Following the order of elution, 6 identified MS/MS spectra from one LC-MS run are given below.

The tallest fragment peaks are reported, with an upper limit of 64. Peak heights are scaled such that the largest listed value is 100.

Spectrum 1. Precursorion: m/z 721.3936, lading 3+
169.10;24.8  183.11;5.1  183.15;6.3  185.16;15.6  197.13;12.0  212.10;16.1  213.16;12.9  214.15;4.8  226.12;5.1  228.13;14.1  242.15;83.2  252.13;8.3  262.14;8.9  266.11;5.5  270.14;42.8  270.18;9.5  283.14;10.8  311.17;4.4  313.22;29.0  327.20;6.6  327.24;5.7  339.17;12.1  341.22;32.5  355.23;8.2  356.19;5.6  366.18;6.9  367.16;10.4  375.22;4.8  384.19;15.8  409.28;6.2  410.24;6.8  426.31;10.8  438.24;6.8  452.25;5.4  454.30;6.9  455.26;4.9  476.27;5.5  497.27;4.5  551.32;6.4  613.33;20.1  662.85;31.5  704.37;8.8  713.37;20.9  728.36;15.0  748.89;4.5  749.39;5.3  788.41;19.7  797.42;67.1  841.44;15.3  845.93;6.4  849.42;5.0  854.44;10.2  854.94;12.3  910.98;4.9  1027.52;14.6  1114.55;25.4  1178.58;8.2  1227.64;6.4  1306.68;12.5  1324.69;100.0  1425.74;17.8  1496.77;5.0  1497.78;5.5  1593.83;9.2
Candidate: AGLVLNPATPLSWLDHTLDK picked at isotope +1 (confidence 0.99)
Assignments:
mz,ion
262.14,y2
375.22,y3
476.27,y4
613.33,y5
728.36,y6
841.44,y7
1027.52,y8
1114.55,y9
1227.64,y10
1324.69,y11
662.85,y11^2
1425.74,y12
713.37,y12^2
1496.77,y13
748.89,y13^2
1593.83,y14
797.42,y14^2
854.44,y15^2
910.98,y16^2
242.15,b3
341.22,b4
454.30,b5
1306.68,y11-18
704.37,y12-18^2
788.41,y14-18^2
845.93,y15-17^2
551.32,b6-17
214.15,a3
313.22,a4
426.31,a5
169.10,int(PA)
185.16,int(LV-28)
212.10,int(NP)
213.16,int(LV)
228.13,int(LN)
252.13,int(PAT-18)
270.14,int(PAT)
270.18,int(GLV)
283.14,int(NPA)
327.20,int(VLN)
366.18,int(LDH)
384.19,int(NPAT)
749.39,y13^2 13C
854.94,y15^2 13C
1497.78,y13 13C

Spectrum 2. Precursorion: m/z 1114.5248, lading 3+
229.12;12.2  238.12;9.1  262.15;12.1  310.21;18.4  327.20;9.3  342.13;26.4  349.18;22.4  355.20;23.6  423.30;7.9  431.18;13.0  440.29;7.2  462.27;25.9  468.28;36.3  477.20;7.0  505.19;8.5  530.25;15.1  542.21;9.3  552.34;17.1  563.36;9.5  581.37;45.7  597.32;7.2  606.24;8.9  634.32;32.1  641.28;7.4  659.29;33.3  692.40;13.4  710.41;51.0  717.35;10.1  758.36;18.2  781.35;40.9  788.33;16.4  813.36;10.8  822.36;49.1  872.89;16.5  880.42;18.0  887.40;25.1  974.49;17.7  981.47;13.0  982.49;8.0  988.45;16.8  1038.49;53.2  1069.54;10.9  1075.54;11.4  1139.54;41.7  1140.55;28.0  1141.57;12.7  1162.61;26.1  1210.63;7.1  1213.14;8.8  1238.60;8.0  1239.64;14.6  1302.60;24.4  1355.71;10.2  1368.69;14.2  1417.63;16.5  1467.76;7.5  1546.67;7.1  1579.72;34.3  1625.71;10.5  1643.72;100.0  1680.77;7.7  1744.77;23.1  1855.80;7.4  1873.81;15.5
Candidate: ASPVLLEPMMAVEVETPEDYTGTVM(+15.99)GDLSSR picked at isotope +1 (confidence 0.99)
Assignments:
mz,ion
262.15,y2
349.18,y3
462.27,y4
634.32,y6
781.35,y7
880.42,y8
981.47,y9
1038.49,y10
1139.54,y11
1302.60,y12
1417.63,y13
1546.67,y14
1643.72,y15
822.36,y15^2
1744.77,y16
872.89,y16^2
1873.81,y17
355.20,b4
468.28,b5
581.37,b6
710.41,b7
1069.54,b10
1239.64,b12
1368.69,b13
1467.76,b14
717.35,y7-64
974.49,y10-64
1075.54,y11-64
1238.60,y12-64
1579.72,y15-64
1625.71,y15-18
813.36,y15-18^2
1680.77,y16-64
1855.80,y17-18
238.12,b3-18
563.36,b6-18
692.40,b7-18
327.20,a4
440.29,a5
229.12,int(VE)
310.21,int(PVL)
342.13,int(PED)
423.30,int(PVLL)
431.18,int(PMMA)
505.19,int(PEDY)
530.25,int(PMMAV)
552.34,int(PVLLE)
606.24,int(PEDYT)
659.29,int(PMMAVE)

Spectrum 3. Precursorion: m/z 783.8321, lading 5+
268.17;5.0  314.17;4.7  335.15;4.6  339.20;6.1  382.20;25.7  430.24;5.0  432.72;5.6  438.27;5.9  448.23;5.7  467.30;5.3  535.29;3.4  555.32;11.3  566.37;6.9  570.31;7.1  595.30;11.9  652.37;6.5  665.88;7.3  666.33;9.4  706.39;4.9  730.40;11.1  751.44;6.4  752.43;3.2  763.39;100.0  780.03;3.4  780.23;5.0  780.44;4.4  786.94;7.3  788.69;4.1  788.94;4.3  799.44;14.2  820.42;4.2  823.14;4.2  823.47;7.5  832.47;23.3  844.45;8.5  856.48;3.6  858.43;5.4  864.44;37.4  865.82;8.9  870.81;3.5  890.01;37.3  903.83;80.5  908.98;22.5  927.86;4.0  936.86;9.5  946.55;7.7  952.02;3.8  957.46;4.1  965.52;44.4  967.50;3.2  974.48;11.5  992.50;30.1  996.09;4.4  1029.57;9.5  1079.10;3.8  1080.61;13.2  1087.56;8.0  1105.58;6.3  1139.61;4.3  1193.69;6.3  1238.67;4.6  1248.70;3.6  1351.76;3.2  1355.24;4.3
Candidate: REIGVPVLTDIHEIDEIKPVAAVVDVLQTPAFLC(+57.02)R picked at isotope +2 (confidence 0.99)
Assignments:
mz,ion
335.15,y2
448.23,y3
595.30,y4
666.33,y5
763.39,y6
382.20,y6^2
864.44,y7
432.72,y7^2
992.50,y8
1105.58,y9
555.32,b5
751.44,b7
1080.61,b10
1193.69,b11
665.88,b12^2
730.40,b13^2
786.94,b14^2
844.45,b15^2
908.98,b16^2
965.52,b17^2
1029.57,b18^2
799.44,b22^3
832.47,b23^3
1355.24,b25^2
903.83,b25^3
936.86,b26^3
974.48,y8-18
1087.56,y9-18
780.03,parent-17^5
268.17,int(PVA)
314.17,int(VVD)
339.20,int(PVAA)
438.27,int(PVAAV)
780.23,parent-17^5 13C

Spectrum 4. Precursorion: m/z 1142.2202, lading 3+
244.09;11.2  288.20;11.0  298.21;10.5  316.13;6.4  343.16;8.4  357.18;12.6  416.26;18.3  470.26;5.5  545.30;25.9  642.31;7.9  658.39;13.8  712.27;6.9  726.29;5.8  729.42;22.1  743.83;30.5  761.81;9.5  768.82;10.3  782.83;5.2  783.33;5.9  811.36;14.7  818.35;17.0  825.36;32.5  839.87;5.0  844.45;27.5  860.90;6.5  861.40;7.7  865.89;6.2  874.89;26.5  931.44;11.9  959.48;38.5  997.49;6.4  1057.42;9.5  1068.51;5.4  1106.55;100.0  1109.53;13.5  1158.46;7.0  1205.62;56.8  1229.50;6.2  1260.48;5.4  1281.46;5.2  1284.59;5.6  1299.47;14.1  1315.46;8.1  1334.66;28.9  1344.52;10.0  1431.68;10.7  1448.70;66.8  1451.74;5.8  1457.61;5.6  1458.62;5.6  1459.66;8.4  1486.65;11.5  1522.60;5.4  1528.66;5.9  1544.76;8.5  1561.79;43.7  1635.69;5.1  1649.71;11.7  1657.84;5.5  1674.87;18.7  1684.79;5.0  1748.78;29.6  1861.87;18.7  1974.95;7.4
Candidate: LLAAGSEM(+15.99)AHASESDYVIINEVFDDALEQLR picked at isotope +2 (confidence 0.99)
Assignments:
mz,ion
288.20,y2
416.26,y3
545.30,y4
658.39,y5
729.42,y6
844.45,y7
959.48,y8
1106.55,y9
1205.62,y10
1334.66,y11
1448.70,y12
1561.79,y13
1674.87,y14
298.21,b3
1068.51,b11
1284.59,b13
1486.65,b15
743.83,b15^2
1649.71,b16
825.36,b16^2
1748.78,b17
874.89,b17^2
1861.87,b18
931.44,b18^2
1974.95,b19
1109.53,b21^2
1431.68,y12-17
1544.76,y13-17
1657.84,y14-17
1684.79,b17-64
865.89,b17-18^2
244.09,int(NE)
343.16,int(NEV)
357.18,int(INE)
470.26,int(IINE)

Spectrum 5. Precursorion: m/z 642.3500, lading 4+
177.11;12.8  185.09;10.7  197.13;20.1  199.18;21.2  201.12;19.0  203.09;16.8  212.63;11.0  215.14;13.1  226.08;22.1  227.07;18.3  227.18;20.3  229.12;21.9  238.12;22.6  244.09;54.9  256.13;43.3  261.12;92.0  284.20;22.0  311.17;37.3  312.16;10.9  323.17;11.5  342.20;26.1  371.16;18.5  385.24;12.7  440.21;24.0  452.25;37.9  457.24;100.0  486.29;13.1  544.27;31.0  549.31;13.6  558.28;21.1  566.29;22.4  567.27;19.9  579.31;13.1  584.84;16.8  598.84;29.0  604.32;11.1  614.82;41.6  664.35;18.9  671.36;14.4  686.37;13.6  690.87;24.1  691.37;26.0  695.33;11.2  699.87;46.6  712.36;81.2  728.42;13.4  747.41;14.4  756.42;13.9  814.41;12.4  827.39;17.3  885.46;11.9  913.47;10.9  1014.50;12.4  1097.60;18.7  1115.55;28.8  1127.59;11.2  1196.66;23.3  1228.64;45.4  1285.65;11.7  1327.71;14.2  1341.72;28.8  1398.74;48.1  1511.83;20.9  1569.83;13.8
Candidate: GILTEAQIRDVMALLLDPASPVNQ picked at isotope +2 (confidence 0.99)
Assignments:
mz,ion
261.12,y2
457.24,y4
544.27,y5
712.36,y7
827.39,y8
284.20,b3
385.24,b4
1097.60,b10
1196.66,b11
598.84,b11^2
1327.71,b12
664.35,b12^2
1398.74,b13
699.87,b13^2
1511.83,b14
756.42,b14^2
244.09,y2-17
440.21,y4-17
695.33,y7-17
690.87,b13-18^2
747.41,b14-18^2
185.09,int(SP)
197.13,int(PV)
199.18,int(IL-28)
201.12,int(LD-28)
203.09,int(MA)
215.14,int(LT)
227.18,int(IL)
229.12,int(LD)
238.12,int(PAS-18)
256.13,int(PAS)
311.17,int(PVN)
342.20,int(LLD)
371.16,int(DPAS)
452.25,int(PASPV)
566.29,int(PASPVN)
691.37,b13-18^2 13C

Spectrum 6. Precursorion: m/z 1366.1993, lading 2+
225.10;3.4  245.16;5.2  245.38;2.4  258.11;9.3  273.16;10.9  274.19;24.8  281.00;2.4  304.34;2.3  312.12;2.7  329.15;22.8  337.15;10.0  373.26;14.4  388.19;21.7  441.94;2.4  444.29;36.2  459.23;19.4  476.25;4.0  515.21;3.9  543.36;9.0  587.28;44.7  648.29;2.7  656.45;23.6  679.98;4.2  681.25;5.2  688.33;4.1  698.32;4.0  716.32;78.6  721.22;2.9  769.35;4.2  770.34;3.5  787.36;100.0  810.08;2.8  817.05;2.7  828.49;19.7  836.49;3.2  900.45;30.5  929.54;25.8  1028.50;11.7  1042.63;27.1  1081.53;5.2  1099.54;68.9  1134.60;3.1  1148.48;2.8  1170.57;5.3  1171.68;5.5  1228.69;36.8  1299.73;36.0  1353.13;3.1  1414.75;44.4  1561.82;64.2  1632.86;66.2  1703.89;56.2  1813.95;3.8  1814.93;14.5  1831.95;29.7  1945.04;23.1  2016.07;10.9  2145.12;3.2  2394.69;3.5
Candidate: (+26.02)-VFDAQEALQAAFDAGELTGDLVAVVR (confidence 0.90)
Assignments:
mz,ion
274.19,y2
373.26,y3
444.29,y4
543.36,y5
656.45,y6
828.49,y8
929.54,y9
1042.63,y10
1171.68,y11
1228.69,y12
1299.73,y13
1414.75,y14
1561.82,y15
1632.86,y16
1703.89,y17
1831.95,y18
1945.04,y19
2016.07,y20
2145.12,y21
273.16,b2
388.19,b3
459.23,b4
587.28,b5
716.32,b6
787.36,b7
900.45,b8
1028.50,b9
1099.54,b10
1170.57,b11
1813.95,y18-18
1814.93,y18-17
698.32,b6-18
769.35,b7-18
1081.53,b10-18
245.16,a2
688.33,a6
258.11,int(QE)
329.15,int(AQE)

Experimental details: Source species: Cupriavidus necator H16. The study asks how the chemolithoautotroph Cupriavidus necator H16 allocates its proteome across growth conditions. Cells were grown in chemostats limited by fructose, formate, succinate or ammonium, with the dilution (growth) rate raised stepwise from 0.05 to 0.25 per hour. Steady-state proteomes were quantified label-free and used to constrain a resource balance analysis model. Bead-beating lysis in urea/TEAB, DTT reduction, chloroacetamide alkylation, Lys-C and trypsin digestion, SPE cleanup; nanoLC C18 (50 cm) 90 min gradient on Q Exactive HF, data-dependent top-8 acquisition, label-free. Sample conditions: strain: H16 (DSM 428); genome: GCA_000009285.2; material: whole cells; setting: chemostat steady state; medium: minimal medium, ammonium limitation (fructose carbon source); dilution rate: 0.20 per hour. Digestion of the proteins employed trypsin. Acquired on Q Exactive HF with HCD.